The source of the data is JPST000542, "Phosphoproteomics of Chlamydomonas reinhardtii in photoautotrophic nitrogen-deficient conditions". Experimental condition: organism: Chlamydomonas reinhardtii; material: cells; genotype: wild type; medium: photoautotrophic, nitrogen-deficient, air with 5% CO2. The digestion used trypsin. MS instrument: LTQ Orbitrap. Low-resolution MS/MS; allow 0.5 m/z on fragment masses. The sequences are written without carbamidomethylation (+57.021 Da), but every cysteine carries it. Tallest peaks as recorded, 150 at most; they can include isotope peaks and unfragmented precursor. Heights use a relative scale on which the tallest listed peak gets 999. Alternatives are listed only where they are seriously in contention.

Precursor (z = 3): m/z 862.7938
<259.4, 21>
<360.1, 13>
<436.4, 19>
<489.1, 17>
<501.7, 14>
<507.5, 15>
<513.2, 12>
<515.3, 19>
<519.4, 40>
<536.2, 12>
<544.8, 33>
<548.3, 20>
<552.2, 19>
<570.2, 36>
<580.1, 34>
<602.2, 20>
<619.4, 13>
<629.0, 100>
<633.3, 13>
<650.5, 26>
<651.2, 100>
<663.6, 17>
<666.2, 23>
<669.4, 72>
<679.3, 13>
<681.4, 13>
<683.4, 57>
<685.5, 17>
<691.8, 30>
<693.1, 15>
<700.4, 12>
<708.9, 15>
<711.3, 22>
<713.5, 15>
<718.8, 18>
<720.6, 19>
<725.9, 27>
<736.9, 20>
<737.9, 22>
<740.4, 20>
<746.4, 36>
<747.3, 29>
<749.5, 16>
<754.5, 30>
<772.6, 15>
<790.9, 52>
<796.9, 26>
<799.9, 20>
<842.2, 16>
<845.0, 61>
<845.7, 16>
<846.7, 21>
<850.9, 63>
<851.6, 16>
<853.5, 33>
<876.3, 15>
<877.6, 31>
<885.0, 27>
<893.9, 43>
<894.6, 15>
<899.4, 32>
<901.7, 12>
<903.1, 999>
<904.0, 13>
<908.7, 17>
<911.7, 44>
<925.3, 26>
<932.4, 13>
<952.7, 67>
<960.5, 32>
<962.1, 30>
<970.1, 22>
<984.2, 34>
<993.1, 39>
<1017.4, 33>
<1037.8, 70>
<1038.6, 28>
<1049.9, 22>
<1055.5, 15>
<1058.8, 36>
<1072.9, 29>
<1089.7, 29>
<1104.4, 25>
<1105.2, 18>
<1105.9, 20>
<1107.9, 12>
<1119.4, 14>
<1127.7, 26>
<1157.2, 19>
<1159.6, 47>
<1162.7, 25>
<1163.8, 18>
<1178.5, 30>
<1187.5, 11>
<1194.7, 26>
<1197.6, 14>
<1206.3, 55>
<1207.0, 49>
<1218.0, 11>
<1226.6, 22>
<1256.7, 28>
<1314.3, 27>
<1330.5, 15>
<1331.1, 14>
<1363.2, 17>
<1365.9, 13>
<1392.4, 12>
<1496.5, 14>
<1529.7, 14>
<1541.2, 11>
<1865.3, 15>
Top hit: LSAVAAGLVPPLQLPAAGPTSGS[Phospho]YLR
Confidence: speculative
Competing matches: LSAVAAGLVPPLQLPAAGPTS[Phospho]GSYLR, speculative; LSAVAAGLVPPLQLPAAGPT[Phospho]SGSYLR, speculative; LSAVAAGLVPPLQLPAAGPTSGSY[Phospho]LR, speculative
The doubt is over which residue is modified.
Neutral mass: 2585.360 Da
Labelled peaks (first sequence):
| m/z | ion |
|---|---|
| 544.8 | y10^2 |
| 570.2 | b7 |
| 629.0 | y12^2 |
| 683.4 | b8 |
| 754.5 | a9 |
| 903.1 | y17^2 |
| 952.7 | y18^2 |
| 1017.4 | y9 |
| 1037.8 | y20^2 |
| 1072.9 | y21^2 |
| 1089.7 | b12 |
| 1159.6 | y11 |
| 1256.7 | y12 |